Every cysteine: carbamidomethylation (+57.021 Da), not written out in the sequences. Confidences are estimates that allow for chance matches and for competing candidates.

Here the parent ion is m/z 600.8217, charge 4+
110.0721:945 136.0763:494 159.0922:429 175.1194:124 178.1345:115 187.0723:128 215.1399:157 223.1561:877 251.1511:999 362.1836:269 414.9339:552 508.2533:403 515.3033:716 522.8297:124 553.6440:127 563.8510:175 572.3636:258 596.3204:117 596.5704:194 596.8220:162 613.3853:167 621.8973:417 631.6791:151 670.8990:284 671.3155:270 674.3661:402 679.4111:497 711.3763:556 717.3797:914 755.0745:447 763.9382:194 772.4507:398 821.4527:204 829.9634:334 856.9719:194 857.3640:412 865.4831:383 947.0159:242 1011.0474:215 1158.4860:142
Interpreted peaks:
175.1194,y1 +R
522.8297,y8²⁺
572.3636,y9²⁺ +V
621.8973,y10²⁺ +V
414.9339,y10³⁺
679.4111,y11²⁺ +D
772.4507,y12²⁺ +W
515.3033,y12³⁺
829.9634,y13²⁺ +D
553.6440,y13³⁺
865.4831,y14²⁺ +A
947.0159,y15²⁺ +Y
631.6791,y15³⁺
1011.0474,y17²⁺ +GA
674.3661,y17³⁺
717.3797,y18³⁺ +E
755.0745,y19³⁺ +L
251.1511,b2 +HL
508.2533,b5 +EGA
671.3155,b6 +Y
1158.4860,b10
563.8510,y9-NH3²⁺
613.3853,y10-NH3²⁺
670.8990,y11-NH3²⁺
763.9382,y12-NH3²⁺
821.4527,y13-NH3²⁺
856.9719,y14-NH3²⁺
362.1836,b3-H2O
223.1561,a2
596.3204,precursor-H2O⁴⁺
596.5704,precursor-NH3⁴⁺
187.0723,internal EG
110.0721,immonium H
136.0763,immonium Y
159.0922,immonium W
596.8220,precursor-NH3⁴⁺ 13C
Best match: HLEGAYADWDVVMSRLRILR (confidence 99%)
Calculated mass: 2399.2532 Da
Error: +1.9 ppm
Backbone bonds with an ion: 12 of 19
Neutral mass: 2399.258 Da
Order taken from the database: G4-A5, M13-L19

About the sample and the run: Biological source: Homo sapiens. Digested with trypsin. Fragmentation used: HCD.